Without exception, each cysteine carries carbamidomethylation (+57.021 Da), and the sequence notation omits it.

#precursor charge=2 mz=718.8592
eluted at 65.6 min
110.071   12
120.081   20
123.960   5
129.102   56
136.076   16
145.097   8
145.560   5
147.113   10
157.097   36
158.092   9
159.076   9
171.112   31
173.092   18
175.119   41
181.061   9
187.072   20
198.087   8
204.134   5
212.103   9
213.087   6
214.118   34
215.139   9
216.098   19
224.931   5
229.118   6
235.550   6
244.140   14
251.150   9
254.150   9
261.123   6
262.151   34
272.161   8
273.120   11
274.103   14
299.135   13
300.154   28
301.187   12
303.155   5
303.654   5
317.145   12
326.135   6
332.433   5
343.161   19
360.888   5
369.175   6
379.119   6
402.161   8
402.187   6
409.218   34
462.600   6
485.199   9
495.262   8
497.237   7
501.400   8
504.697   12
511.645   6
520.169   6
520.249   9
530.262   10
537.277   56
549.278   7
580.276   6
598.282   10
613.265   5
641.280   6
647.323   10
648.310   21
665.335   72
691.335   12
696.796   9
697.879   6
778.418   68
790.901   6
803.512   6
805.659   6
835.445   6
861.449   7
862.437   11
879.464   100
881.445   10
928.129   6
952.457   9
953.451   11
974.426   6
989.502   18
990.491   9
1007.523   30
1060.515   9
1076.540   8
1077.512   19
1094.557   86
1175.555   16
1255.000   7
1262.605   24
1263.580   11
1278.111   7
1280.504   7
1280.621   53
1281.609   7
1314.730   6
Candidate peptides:
  (carb)-LGESQTLQQFSR: 99%
Error: -1.2 ppm
Bond coverage: 11 of 11
Measured neutral mass: 1435.704 Da
Stretches of unproven order: none
Interpreted peaks:
immonium F 120.081
a1 129.102
b1 157.097
y1-NH3 158.092
internal GE-CO 159.076
y1 175.119
internal GE 187.072
internal SQ-H2O 198.087
b2 214.118
internal TL 215.139
internal SQ 216.098
y2-H2O 244.140
y2 262.151
internal GES 274.103
internal SQT-H2O 299.135
internal SQT 317.145
b3 343.161
internal GESQ 402.161
y3 409.218
y8-H2O^2+ 495.262
y4-NH3 520.249
y4 537.277
y5-H2O 647.323
y5-NH3 648.310
y5 665.335
y6 778.418
y7-H2O 861.449
y7-NH3 862.437
y7 879.464
y8-NH3 990.491
y8 1007.523
y9-H2O 1076.540
y9 1094.557
b11 1262.605
y11 1280.621

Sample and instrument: Organism: Homo sapiens. Conditions of this sample: clinical group: histologically normal; time: adult; material: spinal cord; extract: basic reversed-phase peptide fractionation; method: basic reversed-phase fractionation, LTQ Orbitrap Elite; fraction: 09. Proteins were proteolysed with trypsin. How were the ions fragmented? By HCD.